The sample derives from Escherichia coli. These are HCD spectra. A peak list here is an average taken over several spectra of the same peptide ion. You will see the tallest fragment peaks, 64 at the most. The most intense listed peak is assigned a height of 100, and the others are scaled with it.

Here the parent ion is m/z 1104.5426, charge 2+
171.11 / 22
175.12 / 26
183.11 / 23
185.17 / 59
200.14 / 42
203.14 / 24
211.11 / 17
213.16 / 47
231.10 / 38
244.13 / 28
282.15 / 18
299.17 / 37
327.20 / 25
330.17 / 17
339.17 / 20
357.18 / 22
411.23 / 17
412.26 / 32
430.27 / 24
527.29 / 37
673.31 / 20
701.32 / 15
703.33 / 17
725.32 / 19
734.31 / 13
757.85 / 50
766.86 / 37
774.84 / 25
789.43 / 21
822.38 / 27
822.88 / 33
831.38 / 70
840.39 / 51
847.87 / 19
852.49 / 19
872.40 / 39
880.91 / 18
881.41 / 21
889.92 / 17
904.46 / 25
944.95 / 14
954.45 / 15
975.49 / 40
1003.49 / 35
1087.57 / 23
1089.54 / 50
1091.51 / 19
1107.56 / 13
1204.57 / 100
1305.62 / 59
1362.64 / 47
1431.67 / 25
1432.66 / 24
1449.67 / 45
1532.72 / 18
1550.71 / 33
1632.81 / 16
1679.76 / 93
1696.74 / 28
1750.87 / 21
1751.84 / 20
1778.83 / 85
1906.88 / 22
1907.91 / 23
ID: IVSEFGRDANDTGSTEVQVAL - 0.99
Elemental formula: C93H150N26O36 | Theoretical neutral mass: 2207.0706 Da | Backbone bonds with an ion: 15 of 20 | From protein: Small ribosomal subunit protein uS15 (rpsO, P0ADZ4) | Location: 11-31 | Taxon: Escherichia coli | Order taken from the database: I1-V2, S3-F5, G6-R7, A20-L21
Fragment assignments:
ion	m/z
y2 +AL	203.14
y4 +QV	430.27
y16	1632.81
b2 +IV	213.16
b7	789.43
b8 +D	904.46
b9 +A	975.49
b10 +N	1089.54
b11 +D	1204.57
b12 +T	1305.62
b13 +G	1362.64
b14 +S	1449.67
b15 +T	1550.71
b16 +E	1679.76
b16(2+)	840.39
b17 +V	1778.83
b17(2+)	889.92
b18 +Q	1906.88
b19(2+) +V	1003.49
y4-18	412.26
b4-18	411.23
b13-17(2+)	673.31
b14-18	1431.67
b14-17	1432.66
b15-18	1532.72
b15-18(2+)	766.86
b16-18(2+)	831.38
b17-18(2+)	880.91
b17-17(2+)	881.41
b18-18(2+)	944.95
a2	185.17
VA internal	171.11
TE internal	231.10
QVA internal	299.17
VQV internal	327.20
TEV internal	330.17
EVQ-18 internal	339.17
EVQ internal	357.18
b18 13C	1907.91